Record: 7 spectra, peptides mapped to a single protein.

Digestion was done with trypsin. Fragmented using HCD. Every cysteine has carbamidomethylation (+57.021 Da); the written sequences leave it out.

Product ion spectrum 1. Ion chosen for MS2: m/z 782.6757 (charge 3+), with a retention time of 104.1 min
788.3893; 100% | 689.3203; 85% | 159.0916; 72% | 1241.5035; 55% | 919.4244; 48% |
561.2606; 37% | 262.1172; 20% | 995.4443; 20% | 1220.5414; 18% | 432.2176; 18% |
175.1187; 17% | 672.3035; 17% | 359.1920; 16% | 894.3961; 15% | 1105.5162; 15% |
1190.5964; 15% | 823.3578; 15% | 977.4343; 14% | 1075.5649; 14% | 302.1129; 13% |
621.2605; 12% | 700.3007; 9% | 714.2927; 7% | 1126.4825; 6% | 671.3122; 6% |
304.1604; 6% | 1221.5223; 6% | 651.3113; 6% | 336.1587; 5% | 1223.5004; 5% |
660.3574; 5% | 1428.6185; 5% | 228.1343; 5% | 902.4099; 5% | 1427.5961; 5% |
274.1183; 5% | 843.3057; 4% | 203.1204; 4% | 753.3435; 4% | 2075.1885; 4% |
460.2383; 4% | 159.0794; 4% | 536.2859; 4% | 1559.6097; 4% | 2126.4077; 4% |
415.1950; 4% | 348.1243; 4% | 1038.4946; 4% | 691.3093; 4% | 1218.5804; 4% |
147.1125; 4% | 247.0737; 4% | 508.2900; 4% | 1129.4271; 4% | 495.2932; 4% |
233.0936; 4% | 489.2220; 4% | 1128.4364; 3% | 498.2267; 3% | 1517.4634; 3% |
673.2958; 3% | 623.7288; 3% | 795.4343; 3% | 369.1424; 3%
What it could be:
- IGEVHDGDATMDWMVQEQER (0.99)
Labelled peaks: y6 (788.39) | y5 (689.32) | Imm-W (159.09) | b12 (1241.50) | y7 (919.42) | y4 (561.26) | b10 (995.44) | y9 (1220.54) | y3 (432.22) | y1 (175.12) | y5-NH3 (672.30) | b9 (894.40) | y8 (1105.52) | b8 (823.36) | b10-H2O (977.43) | int DW (302.11) | b12++ (621.26) | b13++ (714.29) | b11 (1126.48) | y5-H2O (671.31) | y2 (304.16) | b6 (651.31) | y5-H2O++ (336.16) | b12-H2O (1223.50) | int VQ (228.13) | y7-NH3 (902.41) | b13 (1427.60) | int DW-CO (274.12) | y12-H2O++ (753.34) | b5 (536.29) | y3-NH3 (415.20) | int TMD (348.12) | int MD (247.07) | a5 (508.29) | int TM (233.09) | b10-H2O++ (489.22) | b10++ (498.23)

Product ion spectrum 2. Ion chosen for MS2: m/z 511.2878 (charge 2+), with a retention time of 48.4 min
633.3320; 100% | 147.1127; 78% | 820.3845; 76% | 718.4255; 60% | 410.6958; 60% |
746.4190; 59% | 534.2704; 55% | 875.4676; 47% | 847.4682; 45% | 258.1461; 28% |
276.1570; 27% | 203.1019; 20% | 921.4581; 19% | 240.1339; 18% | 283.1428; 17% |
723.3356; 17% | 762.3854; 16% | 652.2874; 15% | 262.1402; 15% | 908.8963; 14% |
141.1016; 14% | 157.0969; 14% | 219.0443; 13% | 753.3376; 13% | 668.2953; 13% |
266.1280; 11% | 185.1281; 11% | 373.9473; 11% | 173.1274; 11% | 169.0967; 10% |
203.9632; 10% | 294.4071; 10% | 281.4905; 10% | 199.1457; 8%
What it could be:
- FRTEVIEK (0.95)
Labelled peaks: b5 (633.33) | y1 (147.11) | a6 (718.43) | b6 (746.42) | b4 (534.27) | b7 (875.47) | a7 (847.47) | y2-H2O (258.15) | y2 (276.16)

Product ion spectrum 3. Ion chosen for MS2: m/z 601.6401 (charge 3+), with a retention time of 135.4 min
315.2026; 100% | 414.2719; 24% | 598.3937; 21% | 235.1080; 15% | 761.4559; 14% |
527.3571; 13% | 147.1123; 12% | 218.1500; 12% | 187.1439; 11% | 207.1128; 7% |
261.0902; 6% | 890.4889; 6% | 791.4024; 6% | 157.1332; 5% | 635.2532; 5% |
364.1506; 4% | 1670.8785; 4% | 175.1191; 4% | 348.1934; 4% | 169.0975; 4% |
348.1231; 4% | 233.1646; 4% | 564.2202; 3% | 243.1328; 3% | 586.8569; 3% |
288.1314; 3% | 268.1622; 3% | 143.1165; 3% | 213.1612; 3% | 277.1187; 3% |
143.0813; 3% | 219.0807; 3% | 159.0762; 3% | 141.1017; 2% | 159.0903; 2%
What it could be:
- ASFSMEFLEYAIVPAK (0.99)
Labelled peaks: y3 (315.20) | y4 (414.27) | y6 (598.39) | int SF (235.11) | y7 (761.46) | y5 (527.36) | y1 (147.11) | y2 (218.15) | int SF-CO (207.11) | int ME (261.09) | y8 (890.49) | b6-H2O (635.25) | int EYA (364.15) | int YAI (348.19) | int PA (169.10) | int SME (348.12) | int LE (243.13) | b3-H2O (288.13) | int IV (213.16) | int EF (277.12) | int SM (219.08) | b2 (159.08) | int PA-CO (141.10)

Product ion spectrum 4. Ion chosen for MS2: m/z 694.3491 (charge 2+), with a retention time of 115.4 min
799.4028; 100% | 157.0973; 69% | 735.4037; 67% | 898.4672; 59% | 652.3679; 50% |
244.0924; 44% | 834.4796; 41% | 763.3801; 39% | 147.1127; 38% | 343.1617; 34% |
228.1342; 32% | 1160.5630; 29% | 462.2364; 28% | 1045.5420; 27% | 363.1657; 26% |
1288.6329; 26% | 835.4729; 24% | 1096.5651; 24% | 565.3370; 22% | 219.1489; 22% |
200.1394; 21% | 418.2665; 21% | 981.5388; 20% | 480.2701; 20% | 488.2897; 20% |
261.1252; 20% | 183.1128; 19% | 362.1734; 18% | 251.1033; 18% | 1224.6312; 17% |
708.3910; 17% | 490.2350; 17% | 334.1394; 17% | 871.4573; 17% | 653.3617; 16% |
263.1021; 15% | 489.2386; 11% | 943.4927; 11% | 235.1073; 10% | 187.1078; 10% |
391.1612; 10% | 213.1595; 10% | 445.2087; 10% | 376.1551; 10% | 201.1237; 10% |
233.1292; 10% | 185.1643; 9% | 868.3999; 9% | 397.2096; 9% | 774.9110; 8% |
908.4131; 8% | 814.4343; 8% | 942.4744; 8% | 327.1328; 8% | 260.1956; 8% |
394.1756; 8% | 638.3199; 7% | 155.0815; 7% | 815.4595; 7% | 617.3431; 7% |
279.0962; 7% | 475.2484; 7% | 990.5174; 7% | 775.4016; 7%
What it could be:
- VGADFVM[+15.9949]SFGTIK (0.99)
Labelled peaks: y7 (799.40) | b2 (157.10) | y7-CH4SO (735.40) | y8 (898.47) | y6 (652.37) | int GAD (244.09) | y1 (147.11) | b4 (343.16) | b3 (228.13) | y10 (1160.56) | a5 (462.24) | y9 (1045.54) | y12 (1288.63) | y10-CH4SO (1096.57) | y5 (565.34) | a3 (200.14) | y4 (418.27) | y9-CH4SO (981.54) | int DFV (362.17) | y12-CH4SO (1224.63) | b5 (490.24) | int ADF (334.14) | int DF (263.10) | int SF (235.11) | int GADF (391.16) | y2 (260.20)

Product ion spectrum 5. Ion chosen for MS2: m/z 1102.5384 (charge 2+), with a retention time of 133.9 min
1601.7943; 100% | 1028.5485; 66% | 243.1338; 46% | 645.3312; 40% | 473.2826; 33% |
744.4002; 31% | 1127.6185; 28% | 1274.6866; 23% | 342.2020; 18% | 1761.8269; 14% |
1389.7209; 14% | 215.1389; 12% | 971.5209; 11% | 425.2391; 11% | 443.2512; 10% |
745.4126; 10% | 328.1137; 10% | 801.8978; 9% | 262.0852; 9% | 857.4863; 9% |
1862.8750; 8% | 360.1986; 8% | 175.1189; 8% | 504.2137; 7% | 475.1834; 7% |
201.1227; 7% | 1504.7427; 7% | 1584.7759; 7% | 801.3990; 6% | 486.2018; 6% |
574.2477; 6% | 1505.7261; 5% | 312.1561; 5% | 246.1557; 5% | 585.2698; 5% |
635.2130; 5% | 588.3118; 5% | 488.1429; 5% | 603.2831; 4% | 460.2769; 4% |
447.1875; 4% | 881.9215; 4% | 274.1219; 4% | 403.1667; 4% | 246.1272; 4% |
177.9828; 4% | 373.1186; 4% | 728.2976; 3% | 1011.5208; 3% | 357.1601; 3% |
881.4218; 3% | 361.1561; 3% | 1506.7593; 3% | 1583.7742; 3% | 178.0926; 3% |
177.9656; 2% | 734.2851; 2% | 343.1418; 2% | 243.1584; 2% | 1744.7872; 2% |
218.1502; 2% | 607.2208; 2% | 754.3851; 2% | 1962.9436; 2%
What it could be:
- LEVTCPDDFVGNIVGDLNAR (0.99)
Labelled peaks: y15 (1601.79) | y10 (1028.55) | b2 (243.13) | y6 (645.33) | y4 (473.28) | y7 (744.40) | y11 (1127.62) | y12 (1274.69) | b3 (342.20) | y16 (1761.83) | y13 (1389.72) | a2 (215.14) | y9 (971.52) | b4-H2O (425.24) | b4 (443.25) | int PDD (328.11) | y15++ isotope (801.90) | int TC (262.09) | y8 (857.49) | y17 (1862.88) | y3 (360.20) | y1 (175.12) | int PDDF (475.18) | int VT (201.12) | y14 (1504.74) | y15-NH3 (1584.78) | y15++ (801.40) | int PDDFV (574.25) | y2 (246.16) | b5-H2O (585.27) | y5 (588.31) | int CPDD (488.14) | b5 (603.28) | y16++ isotope (881.92) | int CPD (373.12) | y10-NH3 (1011.52) | y16++ (881.42) | int VTC (361.16) | y15-H2O (1583.77) | int VTC-H2O (343.14) | y16-NH3 (1744.79)

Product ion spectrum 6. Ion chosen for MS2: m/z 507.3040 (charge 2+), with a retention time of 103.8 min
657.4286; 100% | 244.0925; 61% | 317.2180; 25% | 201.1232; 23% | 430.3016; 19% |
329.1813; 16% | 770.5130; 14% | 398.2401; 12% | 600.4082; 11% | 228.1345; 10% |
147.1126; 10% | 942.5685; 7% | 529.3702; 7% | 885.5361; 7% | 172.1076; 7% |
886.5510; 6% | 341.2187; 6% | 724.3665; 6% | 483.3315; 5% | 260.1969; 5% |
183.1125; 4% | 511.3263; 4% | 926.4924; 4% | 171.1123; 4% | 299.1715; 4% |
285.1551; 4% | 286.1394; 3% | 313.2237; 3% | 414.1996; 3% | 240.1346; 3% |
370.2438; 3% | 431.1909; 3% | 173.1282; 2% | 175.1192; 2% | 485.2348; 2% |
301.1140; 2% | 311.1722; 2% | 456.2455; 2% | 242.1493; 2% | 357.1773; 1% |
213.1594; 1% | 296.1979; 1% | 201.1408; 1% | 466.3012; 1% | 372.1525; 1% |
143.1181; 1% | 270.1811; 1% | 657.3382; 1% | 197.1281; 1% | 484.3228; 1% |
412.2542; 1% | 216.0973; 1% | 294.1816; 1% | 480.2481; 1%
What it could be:
- AGDIGAVIGLK (0.99)
Labelled peaks: y7 (657.43) | b3 (244.09) | y3 (317.22) | y4 (430.30) | a4 (329.18) | y8 (770.51) | y6 (600.41) | int GAV (228.13) | y1 (147.11) | y10 (942.57) | y5 (529.37) | y9 (885.54) | int IGAV (341.22) | y2 (260.20) | int IG (171.11) | int GDI (286.14) | b5 (414.20) | b6 (485.23) | int IGA (242.15) | b4 (357.18) | int VI (213.16) | int IG-CO (143.12) | int VIG (270.18) | a3 (216.10)

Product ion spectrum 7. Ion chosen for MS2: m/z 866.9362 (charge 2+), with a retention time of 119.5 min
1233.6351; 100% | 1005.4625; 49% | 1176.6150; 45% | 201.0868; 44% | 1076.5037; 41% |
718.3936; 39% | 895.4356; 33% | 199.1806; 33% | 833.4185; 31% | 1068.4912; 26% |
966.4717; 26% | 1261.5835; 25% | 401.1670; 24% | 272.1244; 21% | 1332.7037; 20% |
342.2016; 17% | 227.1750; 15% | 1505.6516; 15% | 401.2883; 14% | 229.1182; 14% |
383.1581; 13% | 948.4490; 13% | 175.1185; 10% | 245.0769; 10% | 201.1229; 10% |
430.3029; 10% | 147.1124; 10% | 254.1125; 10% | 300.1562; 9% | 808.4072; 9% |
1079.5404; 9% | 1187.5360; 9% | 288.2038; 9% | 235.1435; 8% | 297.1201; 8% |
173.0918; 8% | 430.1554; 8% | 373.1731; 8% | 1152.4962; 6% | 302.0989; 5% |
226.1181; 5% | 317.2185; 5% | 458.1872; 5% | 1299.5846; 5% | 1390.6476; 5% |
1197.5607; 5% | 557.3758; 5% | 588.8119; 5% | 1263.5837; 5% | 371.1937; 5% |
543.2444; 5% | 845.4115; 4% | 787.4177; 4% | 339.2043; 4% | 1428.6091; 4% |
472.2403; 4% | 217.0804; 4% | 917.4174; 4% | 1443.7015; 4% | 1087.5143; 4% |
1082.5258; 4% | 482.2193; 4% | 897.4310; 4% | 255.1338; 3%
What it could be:
- EAAEVGPLASCSMLGIK (0.99)
Labelled peaks: y12 (1233.64) | y11 (1176.62) | b2 (201.09) | y8 (895.44) | y9 (966.47) | b4 (401.17) | b3 (272.12) | y13 (1332.70) | int EV (229.12) | b4-H2O (383.16) | int EV-CO (201.12) | y4 (430.30) | y1 (147.11) | b3-H2O (254.11) | int AEV (300.16) | y7 (808.41) | a2 (173.09) | a4 (373.17) | y3 (317.22) | y11++ (588.81) | int AAEV (371.19) | int GPLA (339.20)

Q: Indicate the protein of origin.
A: Elongation factor G 1 (fusA1, Q6MJ13, Bdellovibrio bacteriovorus).

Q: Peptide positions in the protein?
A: IGEVHDGDATMDWMVQEQER (45-64), VGADFVMSFGTIK (145-157), FRTEVIEK (216-223), AGDIGAVIGLK (377-387), EAAEVGPLASCSMLGIK (554-570), LEVTCPDDFVGNIVGDLNAR (614-633), ASFSMEFLEYAIVPAK (674-689).

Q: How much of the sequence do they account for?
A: The sequence coverage is 105 of 701 residues, equal to 15%.